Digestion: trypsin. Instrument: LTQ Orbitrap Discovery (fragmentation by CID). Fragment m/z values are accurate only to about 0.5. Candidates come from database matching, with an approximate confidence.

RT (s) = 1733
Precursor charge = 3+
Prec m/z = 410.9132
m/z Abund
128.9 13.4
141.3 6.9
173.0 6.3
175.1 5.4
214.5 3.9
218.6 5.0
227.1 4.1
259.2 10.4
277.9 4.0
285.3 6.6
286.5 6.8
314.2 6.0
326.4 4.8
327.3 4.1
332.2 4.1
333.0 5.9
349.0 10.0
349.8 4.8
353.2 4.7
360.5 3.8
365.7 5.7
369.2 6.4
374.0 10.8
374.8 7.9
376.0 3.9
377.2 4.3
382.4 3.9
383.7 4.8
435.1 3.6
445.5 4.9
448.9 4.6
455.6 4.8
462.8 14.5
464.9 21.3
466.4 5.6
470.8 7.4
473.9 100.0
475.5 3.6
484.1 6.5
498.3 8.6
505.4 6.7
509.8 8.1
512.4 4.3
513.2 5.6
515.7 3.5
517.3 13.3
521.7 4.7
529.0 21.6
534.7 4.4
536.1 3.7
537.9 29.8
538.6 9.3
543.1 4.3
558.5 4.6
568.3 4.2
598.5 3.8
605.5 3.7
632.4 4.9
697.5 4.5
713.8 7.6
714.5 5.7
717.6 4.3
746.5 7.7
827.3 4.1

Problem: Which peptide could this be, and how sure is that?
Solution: [Carbamidomethyl]-VKSLNDITKR, 85%

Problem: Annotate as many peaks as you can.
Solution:
  128.9 a1
  175.1 y1
  259.2 y4(2+)
  349.0 b6-H2O(2+)
  374.0 y6(2+)
  464.9 b8(2+) or y8-H2O(2+)
  473.9 y8(2+)
  517.3 y4
  529.0 b9(2+) or y9-H2O(2+)
  537.9 y9(2+)
  632.4 y5
  714.5 b6
  746.5 y6

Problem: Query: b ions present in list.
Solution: b6.

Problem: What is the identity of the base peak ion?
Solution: mz=473.9; ion=y8(2+); description=the last 8 residues (SLNDITKR), charge 2+

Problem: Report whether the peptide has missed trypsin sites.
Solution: 2 (after K2 and K9).

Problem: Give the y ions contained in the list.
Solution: y1, y4, y5, y6, y8 and y9.